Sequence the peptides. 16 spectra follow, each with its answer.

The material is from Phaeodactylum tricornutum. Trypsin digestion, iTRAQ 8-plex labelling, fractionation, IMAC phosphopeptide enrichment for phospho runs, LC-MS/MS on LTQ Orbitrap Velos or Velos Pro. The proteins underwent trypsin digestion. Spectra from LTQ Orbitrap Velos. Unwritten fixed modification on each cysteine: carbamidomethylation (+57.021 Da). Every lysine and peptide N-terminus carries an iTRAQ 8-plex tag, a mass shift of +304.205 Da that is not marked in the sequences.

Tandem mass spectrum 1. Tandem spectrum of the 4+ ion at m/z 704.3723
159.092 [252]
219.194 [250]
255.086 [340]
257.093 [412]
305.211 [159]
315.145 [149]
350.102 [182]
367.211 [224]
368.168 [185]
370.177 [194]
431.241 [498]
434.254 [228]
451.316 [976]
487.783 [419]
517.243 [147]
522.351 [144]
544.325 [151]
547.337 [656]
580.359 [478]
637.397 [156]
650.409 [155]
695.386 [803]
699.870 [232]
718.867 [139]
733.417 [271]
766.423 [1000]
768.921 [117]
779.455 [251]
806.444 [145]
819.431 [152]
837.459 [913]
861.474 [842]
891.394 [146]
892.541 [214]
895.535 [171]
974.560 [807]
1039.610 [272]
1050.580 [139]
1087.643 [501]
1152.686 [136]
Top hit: EIWQLISDM(+15.99)VTGANVAADEK, secure
PTMs: oxidation on M9
Fragment ions: {"imm(W)": 159.092, "whole tag": 305.211, "internal WQ": 315.145, "internal SDM(+15.99)": 350.102, "b1": 434.254, "y1": 451.316, "b2": 547.337, "y2": 580.359, "y3": 695.386, "p-H2O^4": 699.870, "b3": 733.417, "y4": 766.423, "y5": 837.459, "b4": 861.474, "b5": 974.560, "y7": 1050.580, "b6": 1087.643}

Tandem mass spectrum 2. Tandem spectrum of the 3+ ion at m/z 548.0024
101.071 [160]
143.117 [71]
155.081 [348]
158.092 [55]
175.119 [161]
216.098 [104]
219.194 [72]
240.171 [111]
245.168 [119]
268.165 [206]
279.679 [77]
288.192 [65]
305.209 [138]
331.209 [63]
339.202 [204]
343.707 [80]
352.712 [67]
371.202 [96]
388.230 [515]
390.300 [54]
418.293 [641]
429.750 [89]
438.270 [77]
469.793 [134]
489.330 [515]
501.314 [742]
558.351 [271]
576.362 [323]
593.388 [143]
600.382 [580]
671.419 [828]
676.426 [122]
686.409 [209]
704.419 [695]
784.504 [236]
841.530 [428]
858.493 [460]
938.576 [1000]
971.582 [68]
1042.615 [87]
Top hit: LASQPGLAVIGGVR, secure
PTMs: only the fixed ones
Fragment ions: {"imm(Q)": 101.071, "internal PG": 155.081, "y1-NH3": 158.092, "y1": 175.119, "internal SQ": 216.098, "internal PGL": 268.165, "y3": 331.209, "internal PGLA": 339.202, "y4-NH3": 371.202, "y4": 388.230, "a1": 390.300, "b1": 418.293, "internal PGLAV": 438.270, "y10^2": 469.793, "b2": 489.330, "y5": 501.314, "b3-H2O": 558.351, "b3": 576.362, "y6": 600.382, "y7": 671.419, "a4": 676.426, "b4-H2O": 686.409, "b4": 704.419, "y8": 784.504, "y9": 841.530, "b6": 858.493, "y10": 938.576, "b7": 971.582, "b8": 1042.615}

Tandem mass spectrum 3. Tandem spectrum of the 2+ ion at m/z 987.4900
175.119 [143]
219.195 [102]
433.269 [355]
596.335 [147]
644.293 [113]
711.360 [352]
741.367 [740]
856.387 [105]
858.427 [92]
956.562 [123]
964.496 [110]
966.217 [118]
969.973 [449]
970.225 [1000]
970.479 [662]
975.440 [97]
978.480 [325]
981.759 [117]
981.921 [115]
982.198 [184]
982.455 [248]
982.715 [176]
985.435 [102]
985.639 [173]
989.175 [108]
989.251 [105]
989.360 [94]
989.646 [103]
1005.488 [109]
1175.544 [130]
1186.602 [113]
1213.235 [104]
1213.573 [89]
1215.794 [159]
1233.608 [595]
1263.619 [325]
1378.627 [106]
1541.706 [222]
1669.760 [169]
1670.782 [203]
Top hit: QYDFFIDGQSFFR, secure
PTMs: only the fixed ones
Fragment ions: {"y1": 175.119, "b1": 433.269, "b2": 596.335, "b3": 711.360, "y6": 741.367, "y7": 856.387, "b4": 858.427, "p-H2O^2": 978.480, "b5": 1005.488, "b7": 1233.608, "y10": 1263.619, "y11": 1378.627, "y12": 1541.706}

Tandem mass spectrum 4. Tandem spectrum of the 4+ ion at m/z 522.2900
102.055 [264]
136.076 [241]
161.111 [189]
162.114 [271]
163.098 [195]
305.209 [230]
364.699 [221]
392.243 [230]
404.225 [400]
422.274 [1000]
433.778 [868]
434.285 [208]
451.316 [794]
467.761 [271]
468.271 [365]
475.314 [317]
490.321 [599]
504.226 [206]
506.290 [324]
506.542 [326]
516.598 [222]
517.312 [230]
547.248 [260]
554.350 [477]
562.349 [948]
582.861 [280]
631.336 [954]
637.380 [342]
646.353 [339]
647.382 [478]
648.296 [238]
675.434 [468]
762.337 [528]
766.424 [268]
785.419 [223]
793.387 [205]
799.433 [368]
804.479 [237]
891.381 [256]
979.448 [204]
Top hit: EKIQGEM(+15.99)ELTQR, secure
PTMs: oxidation on M7
Fragment ions: {"imm(E)": 102.055, "whole tag": 305.209, "y3": 404.225, "b2^2": 433.778, "b3^2": 490.321, "p-CH4SO^4": 506.290, "p-CH4SO^4 13C": 506.542, "y4": 517.312, "b4^2": 554.350, "b5^2": 582.861, "y5": 646.353, "b6^2": 647.382, "b8^2": 785.419, "y6": 793.387, "y8": 979.448}

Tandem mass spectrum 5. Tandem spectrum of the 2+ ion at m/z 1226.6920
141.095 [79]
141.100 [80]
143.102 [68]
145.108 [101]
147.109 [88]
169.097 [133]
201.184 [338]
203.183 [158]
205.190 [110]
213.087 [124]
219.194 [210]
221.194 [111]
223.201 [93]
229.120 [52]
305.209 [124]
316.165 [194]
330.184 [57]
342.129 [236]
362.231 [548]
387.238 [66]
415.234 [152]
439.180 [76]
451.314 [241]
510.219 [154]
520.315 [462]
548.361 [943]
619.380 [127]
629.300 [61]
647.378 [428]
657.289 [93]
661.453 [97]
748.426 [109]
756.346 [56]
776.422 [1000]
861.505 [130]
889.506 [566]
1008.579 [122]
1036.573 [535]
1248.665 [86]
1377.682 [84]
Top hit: GWVELFPDEPAFVLPK, secure
PTMs: only the fixed ones
Fragment ions: {"internal PA-CO": 141.100, "internal PA": 169.097, "internal PD": 213.087, "whole tag": 305.209, "internal PAF": 316.165, "internal PDE": 342.129, "b1": 362.231, "internal PAFV": 415.234, "internal PDEP": 439.180, "y1": 451.314, "internal PDEPA": 510.219, "a2": 520.315, "y2": 548.361, "a3": 619.380, "b3": 647.378, "internal PDEPAF": 657.289, "y3": 661.453, "a4": 748.426, "b4": 776.422, "a5": 861.505, "b5": 889.506, "a6": 1008.579, "b6": 1036.573, "b8": 1248.665, "b9": 1377.682}

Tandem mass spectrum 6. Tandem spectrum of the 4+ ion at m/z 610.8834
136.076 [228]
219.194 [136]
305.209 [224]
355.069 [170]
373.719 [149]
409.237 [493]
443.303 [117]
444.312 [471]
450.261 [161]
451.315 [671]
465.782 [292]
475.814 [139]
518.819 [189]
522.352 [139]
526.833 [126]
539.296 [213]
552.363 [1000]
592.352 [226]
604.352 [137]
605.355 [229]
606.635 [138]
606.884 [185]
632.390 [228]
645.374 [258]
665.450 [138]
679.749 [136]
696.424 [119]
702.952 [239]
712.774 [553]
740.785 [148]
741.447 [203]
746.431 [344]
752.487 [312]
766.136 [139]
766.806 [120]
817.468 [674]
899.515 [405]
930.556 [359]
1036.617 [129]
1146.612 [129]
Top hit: VNKVELIPLEVLGRPR, probable
PTMs: only the fixed ones
Fragment ions: {"whole tag": 305.209, "b3^2": 475.814, "y9^2": 518.819, "p-NH3^4": 606.635, "p-NH3^4 13C": 606.884, "y15^3": 679.749, "y12^2": 696.424, "b7^2": 702.952, "y9": 1036.617}

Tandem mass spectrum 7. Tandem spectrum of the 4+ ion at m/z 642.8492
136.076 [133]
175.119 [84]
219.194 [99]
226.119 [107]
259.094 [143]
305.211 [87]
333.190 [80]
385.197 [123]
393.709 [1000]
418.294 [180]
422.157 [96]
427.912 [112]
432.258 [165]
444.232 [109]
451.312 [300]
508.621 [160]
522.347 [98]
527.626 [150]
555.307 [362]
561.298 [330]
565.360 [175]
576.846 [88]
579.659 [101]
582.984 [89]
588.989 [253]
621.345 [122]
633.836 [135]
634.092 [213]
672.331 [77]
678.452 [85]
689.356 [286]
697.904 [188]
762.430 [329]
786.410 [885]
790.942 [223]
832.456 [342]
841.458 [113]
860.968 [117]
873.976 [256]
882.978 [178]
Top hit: IFLHSLHELEGTTPQEVSAR, secure
PTMs: only the fixed ones
Fragment ions: {"y1": 175.119, "internal PQ": 226.119, "whole tag": 305.211, "y3": 333.190, "y7-NH3^2": 385.197, "y7^2": 393.709, "b1": 418.294, "b8^3": 427.912, "y4": 432.258, "y8^2": 444.232, "b10^3": 508.621, "b11^3": 527.626, "y5": 561.298, "b2": 565.360, "b7^2": 576.846, "y6-NH3": 672.331, "b3": 678.452, "y6": 689.356, "b9^2": 697.904, "b10^2": 762.430, "y7": 786.410, "b11^2": 790.942, "b12-H2O^2": 832.456, "b12^2": 841.458, "b13-H2O^2": 882.978}

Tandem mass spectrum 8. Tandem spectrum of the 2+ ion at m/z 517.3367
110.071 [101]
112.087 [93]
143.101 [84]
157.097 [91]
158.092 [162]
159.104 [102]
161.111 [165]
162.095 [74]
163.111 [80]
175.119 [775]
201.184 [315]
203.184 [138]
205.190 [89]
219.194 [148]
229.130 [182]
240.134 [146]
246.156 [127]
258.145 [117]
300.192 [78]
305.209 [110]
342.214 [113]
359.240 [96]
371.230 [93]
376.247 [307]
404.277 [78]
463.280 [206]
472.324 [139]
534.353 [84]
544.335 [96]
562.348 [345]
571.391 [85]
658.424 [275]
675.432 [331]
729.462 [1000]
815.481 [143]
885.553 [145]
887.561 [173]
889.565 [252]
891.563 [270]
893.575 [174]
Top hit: ASVLLAR, secure
PTMs: only the fixed ones
Fragment ions: {"imm(R-NH3)": 112.087, "y1-NH3": 158.092, "y1": 175.119, "y2-NH3": 229.130, "y2": 246.156, "internal SVL": 300.192, "y3-NH3": 342.214, "y3": 359.240, "b1": 376.247, "b2": 463.280, "y4": 472.324, "a3": 534.353, "b3-H2O": 544.335, "b3": 562.348, "y5": 571.391, "y6": 658.424, "b4": 675.432}

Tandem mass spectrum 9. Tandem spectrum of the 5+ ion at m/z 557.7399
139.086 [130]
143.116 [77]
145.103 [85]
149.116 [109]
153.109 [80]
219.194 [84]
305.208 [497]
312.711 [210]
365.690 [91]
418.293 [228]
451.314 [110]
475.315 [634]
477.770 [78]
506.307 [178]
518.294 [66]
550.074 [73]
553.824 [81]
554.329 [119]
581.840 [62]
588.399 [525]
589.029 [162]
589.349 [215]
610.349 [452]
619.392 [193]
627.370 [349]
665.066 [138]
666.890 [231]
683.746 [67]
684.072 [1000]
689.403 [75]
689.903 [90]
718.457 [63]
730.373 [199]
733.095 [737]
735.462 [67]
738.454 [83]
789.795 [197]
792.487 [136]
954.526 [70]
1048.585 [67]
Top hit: IGLFGLDKLGKPDETIR, secure
PTMs: only the fixed ones
Fragment ions: {"y6^2": 365.690, "b1": 418.293, "b2": 475.315, "y4": 518.294, "p-NH3^5": 554.329, "y7^2": 581.840, "b3": 588.399, "y10^3": 589.029, "y8^2": 610.349, "y11^3": 627.370, "y12^3": 665.066, "y9^2": 666.890, "y13^3": 684.072, "y6": 730.373, "y14^3": 733.095, "b4": 735.462, "y16^3": 789.795, "b5": 792.487}

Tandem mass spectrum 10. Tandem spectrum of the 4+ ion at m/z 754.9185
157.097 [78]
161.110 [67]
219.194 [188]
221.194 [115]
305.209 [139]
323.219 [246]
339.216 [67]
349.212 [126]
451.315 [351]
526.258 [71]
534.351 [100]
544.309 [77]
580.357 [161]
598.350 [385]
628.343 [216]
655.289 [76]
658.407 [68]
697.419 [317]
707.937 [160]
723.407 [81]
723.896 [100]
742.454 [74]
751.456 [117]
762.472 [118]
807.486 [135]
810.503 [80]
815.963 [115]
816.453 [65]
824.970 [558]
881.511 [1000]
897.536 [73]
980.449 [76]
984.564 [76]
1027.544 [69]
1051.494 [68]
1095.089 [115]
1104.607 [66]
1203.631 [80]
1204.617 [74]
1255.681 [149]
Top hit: AM(+15.99)VNDEAEEAIKQGVNIEK, probable
PTMs: oxidation on M2
Fragment ions: {"whole tag": 305.209, "y1": 451.315, "y2": 580.357, "y8^2": 762.472, "y4": 807.486, "y9-NH3^2": 810.503, "b6": 980.449, "b13^2": 1027.544, "b7": 1051.494}

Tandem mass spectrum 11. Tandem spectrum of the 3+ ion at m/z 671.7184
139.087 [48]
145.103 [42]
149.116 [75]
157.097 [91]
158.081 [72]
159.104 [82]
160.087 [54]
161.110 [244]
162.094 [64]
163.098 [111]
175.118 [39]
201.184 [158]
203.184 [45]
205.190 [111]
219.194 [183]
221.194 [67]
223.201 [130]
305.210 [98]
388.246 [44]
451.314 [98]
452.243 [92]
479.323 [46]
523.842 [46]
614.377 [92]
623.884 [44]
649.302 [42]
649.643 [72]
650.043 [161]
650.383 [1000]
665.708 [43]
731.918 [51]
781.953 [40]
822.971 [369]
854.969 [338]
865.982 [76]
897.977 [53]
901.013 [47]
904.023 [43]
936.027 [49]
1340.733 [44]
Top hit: M(+15.99)VSEAEKYK, probable
PTMs: oxidation on M1
Fragment ions: {"whole tag": 305.210, "y1": 451.314, "b1": 452.243, "y3^2": 523.842, "y2": 614.377, "y5^2": 623.884, "p-CH4SO^3": 650.383, "p-H2O^3": 665.708, "y7^2": 731.918}

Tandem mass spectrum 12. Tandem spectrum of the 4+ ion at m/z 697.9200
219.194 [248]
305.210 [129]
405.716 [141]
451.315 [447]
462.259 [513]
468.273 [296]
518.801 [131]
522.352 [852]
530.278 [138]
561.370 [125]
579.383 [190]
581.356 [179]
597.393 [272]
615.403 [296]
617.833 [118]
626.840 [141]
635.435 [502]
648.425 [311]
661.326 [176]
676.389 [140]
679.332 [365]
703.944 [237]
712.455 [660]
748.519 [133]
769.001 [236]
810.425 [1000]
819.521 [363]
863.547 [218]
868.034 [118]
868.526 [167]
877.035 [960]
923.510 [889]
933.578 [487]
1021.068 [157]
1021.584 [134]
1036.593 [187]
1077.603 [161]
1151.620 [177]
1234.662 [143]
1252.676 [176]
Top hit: YIDNLLDTIQKDLLAK, secure
PTMs: only the fixed ones
Fragment ions: {"whole tag": 305.210, "y1": 451.315, "b1": 468.273, "y2": 522.352, "b2": 581.356, "y3": 635.435, "y6^2": 648.425, "internal QKD": 676.389, "y7-NH3^2": 703.944, "y7^2": 712.455, "y4": 748.519, "y8^2": 769.001, "b4": 810.425, "y9^2": 819.521, "y5": 863.547, "y10-H2O^2": 868.034, "y10-NH3^2": 868.526, "y10^2": 877.035, "b5": 923.510, "y11^2": 933.578, "b12^2": 1021.068, "b6": 1036.593, "b13^2": 1077.603, "b7": 1151.620, "b8-H2O": 1234.662, "b8": 1252.676}

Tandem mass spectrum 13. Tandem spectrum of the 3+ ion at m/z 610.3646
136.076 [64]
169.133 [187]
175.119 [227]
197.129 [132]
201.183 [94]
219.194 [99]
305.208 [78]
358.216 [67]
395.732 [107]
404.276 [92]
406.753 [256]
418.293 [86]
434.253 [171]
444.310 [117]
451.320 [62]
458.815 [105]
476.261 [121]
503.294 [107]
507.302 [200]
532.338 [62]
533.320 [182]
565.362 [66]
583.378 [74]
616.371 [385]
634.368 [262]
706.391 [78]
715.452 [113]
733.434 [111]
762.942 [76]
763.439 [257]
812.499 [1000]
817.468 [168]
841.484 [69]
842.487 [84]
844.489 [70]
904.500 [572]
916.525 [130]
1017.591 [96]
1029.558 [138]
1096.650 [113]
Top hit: EVTVGGGLPVINTLR, secure
PTMs: only the fixed ones
Fragment ions: {"internal PV-CO": 169.133, "y1": 175.119, "internal PV": 197.129, "y7^2": 406.753, "b1": 434.253, "y4": 503.294, "b2": 533.320, "y5": 616.371, "b3": 634.368, "y6": 715.452, "b4": 733.434, "y7": 812.499, "b7": 904.500, "b8": 1017.591, "y11": 1096.650}

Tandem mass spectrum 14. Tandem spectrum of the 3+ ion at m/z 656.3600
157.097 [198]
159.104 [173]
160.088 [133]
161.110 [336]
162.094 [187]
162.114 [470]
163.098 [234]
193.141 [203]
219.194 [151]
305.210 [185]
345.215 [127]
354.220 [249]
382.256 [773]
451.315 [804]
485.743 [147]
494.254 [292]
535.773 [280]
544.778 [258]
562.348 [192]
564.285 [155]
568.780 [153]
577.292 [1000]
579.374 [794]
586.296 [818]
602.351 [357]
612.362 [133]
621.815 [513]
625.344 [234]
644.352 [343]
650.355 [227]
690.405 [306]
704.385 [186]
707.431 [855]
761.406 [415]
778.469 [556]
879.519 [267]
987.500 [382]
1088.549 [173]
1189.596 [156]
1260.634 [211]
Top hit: EVYQYCIQQK, probable
PTMs: only the fixed ones
Fragment ions: {"whole tag": 305.210, "y3^2": 354.220, "y1": 451.315, "y2-NH3": 562.348, "y2": 579.374, "p-H2O^3": 650.355, "y3-NH3": 690.405, "y3": 707.431, "b5": 987.500}

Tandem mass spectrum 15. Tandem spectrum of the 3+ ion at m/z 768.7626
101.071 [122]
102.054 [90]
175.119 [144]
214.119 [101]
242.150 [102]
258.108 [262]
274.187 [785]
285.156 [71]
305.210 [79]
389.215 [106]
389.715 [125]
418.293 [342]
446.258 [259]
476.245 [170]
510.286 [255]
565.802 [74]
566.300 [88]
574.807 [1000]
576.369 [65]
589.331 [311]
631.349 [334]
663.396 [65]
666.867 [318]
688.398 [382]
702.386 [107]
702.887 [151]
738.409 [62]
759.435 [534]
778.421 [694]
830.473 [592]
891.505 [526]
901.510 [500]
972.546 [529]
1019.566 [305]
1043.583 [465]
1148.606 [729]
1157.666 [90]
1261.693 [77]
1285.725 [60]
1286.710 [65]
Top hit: LGTSDLQELAAAAAVISDVR, secure
PTMs: only the fixed ones
Fragment ions: {"imm(Q)": 101.071, "imm(E)": 102.054, "y1": 175.119, "internal AAA": 214.119, "internal LQ": 242.150, "internal QE": 258.108, "y2": 274.187, "internal AAAA": 285.156, "whole tag": 305.210, "y3": 389.215, "b1": 418.293, "y4": 476.245, "b3": 576.369, "y5": 589.331, "b4": 663.396, "y6": 688.398, "y7": 759.435, "b5": 778.421, "y8": 830.473, "b6": 891.505, "y9": 901.510, "y10": 972.546, "b7": 1019.566, "y11": 1043.583, "b8": 1148.606, "b9": 1261.693}

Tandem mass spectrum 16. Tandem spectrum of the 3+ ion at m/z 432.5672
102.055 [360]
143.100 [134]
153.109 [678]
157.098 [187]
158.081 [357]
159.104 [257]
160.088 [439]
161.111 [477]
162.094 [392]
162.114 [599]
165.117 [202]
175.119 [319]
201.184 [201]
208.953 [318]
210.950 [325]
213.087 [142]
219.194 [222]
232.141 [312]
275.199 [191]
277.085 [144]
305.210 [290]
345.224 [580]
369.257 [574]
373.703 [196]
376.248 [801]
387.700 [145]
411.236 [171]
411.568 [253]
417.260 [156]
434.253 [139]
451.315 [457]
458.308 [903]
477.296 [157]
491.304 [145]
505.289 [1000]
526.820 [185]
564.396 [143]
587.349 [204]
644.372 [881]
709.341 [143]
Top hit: AEM(+15.99)GELLGR, secure
PTMs: oxidation on M3
Fragment ions: {"imm(E)": 102.055, "y1": 175.119, "y2": 232.141, "whole tag": 305.210, "y3": 345.224, "b1": 376.248, "y7-NH3^2": 387.700, "p-CH4SO^3": 411.236, "p-CH4SO^3 13C": 411.568, "y4": 458.308, "a2": 477.296, "b2": 505.289, "y5": 587.349, "y6": 644.372, "b4": 709.341}